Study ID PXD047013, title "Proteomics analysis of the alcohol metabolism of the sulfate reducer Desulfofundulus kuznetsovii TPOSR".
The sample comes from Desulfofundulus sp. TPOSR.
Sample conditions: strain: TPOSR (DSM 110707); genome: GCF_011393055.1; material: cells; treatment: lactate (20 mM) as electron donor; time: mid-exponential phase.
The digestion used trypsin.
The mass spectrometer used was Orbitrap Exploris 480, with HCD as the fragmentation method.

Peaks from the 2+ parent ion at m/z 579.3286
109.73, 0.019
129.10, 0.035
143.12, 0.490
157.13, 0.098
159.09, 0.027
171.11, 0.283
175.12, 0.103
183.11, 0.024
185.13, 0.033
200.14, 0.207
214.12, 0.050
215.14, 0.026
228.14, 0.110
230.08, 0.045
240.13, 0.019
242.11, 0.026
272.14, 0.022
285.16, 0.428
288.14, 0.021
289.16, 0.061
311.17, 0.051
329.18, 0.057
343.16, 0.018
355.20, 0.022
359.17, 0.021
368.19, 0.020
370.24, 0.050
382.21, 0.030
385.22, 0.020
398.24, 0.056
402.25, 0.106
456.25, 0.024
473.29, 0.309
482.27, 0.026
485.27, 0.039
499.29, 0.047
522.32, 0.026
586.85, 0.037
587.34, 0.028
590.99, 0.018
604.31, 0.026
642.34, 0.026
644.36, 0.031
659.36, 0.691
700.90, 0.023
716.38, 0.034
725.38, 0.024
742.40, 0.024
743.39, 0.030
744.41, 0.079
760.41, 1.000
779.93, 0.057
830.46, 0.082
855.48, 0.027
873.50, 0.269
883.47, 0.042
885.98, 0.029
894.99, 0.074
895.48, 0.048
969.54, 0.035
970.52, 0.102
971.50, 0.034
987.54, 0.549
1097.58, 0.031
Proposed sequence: AVNLTWALNR, almost certain
PTMs: none
Chemical formula: C52H84N16O14
Precursor mass error: +6.3 ppm
Cleavages seen: 8 of 9
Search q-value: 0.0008
Protein match: Methylthioribose-1-phosphate isomerase (mtnA, A0A6N7INX9)
Measured neutral mass: 1156.643 Da
Order not shown by the fragments: A1-V2
Peak identities:
109.73, 0.019 "unknown"
129.10, 0.035 "unknown"
143.12, 0.490 "a2"
157.13, 0.098 "int(AL-CO)"
159.09, 0.027 "Imm-W"
171.11, 0.283 "b2"
175.12, 0.103 "y1"
183.11, 0.024 "unknown"
185.13, 0.033 "int(AL)"
200.14, 0.207 "int(NL-CO)"
214.12, 0.050 "int(VN)"
215.14, 0.026 "int(LT)"
228.14, 0.110 "int(NL)"
230.08, 0.045 "unknown"
240.13, 0.019 "unknown"
242.11, 0.026 "unknown"
272.14, 0.022 "y2-NH3"
285.16, 0.428 "b3"
288.14, 0.021 "int(TW)"
289.16, 0.061 "y2"
311.17, 0.051 "int(NLT-H2O)"
329.18, 0.057 "int(NLT)"
343.16, 0.018 "unknown"
355.20, 0.022 "unknown"
359.17, 0.021 "int(TWA)"
368.19, 0.020 "unknown"
370.24, 0.050 "a4"
382.21, 0.030 "unknown"
385.22, 0.020 "y3-NH3"
398.24, 0.056 "b4"
402.25, 0.106 "y3"
456.25, 0.024 "y4-NH3"
473.29, 0.309 "y4"
482.27, 0.026 "unknown"
485.27, 0.039 "y8-H2O²⁺"
499.29, 0.047 "b5"
522.32, 0.026 "unknown"
586.85, 0.037 "unknown"
587.34, 0.028 "unknown"
590.99, 0.018 "unknown"
604.31, 0.026 "unknown"
642.34, 0.026 "y5-NH3"
644.36, 0.031 "unknown"
659.36, 0.691 "y5"
700.90, 0.023 "unknown"
716.38, 0.034 "unknown"
725.38, 0.024 "unknown"
742.40, 0.024 "y6-H2O"
743.39, 0.030 "y6-NH3"
744.41, 0.079 "unknown"
760.41, 1.000 "y6"
779.93, 0.057 "unknown"
830.46, 0.082 "unknown"
855.48, 0.027 "y7-H2O"
873.50, 0.269 "y7"
883.47, 0.042 "unknown"
885.98, 0.029 "unknown"
894.99, 0.074 "unknown"
895.48, 0.048 "unknown"
969.54, 0.035 "y8-H2O"
970.52, 0.102 "y8-NH3"
971.50, 0.034 "unknown"
987.54, 0.549 "y8"
1097.58, 0.031 "unknown"